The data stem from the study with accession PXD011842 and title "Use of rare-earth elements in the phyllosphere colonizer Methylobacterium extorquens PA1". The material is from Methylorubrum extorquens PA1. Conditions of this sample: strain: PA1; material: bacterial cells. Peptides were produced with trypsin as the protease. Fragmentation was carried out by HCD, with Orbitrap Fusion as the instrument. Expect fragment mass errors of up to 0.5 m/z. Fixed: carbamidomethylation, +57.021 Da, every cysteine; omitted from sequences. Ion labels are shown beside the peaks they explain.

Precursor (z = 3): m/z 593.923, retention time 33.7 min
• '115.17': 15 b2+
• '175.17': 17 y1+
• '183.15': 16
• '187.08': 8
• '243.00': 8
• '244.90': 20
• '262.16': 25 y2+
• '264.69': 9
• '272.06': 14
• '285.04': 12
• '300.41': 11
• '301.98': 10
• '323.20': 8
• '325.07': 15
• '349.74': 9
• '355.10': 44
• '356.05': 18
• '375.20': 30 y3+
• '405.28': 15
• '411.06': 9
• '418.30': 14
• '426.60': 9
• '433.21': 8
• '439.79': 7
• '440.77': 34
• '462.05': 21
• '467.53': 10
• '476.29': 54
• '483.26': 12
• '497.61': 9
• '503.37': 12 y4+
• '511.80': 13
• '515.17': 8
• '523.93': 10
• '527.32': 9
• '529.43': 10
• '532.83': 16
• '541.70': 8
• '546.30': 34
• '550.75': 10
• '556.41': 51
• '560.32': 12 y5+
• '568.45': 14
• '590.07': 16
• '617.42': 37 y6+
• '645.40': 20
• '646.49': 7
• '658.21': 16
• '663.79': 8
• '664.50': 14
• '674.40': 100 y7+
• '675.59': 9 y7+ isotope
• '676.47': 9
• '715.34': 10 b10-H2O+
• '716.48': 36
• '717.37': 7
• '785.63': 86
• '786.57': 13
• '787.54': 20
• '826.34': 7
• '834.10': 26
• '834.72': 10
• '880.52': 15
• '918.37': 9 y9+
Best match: GGGGGGDFAGEDEGGGQISR
Probability correct: 99%
Lower-ranked matches: n/a
Intensity explained: 24%; Cleavages seen: 9 of 19; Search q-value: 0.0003; From protein: Single-stranded DNA-binding protein (ssb, A0A2N9AS97); Species: Methylorubrum extorquens; Observed mass: 1778.747 Da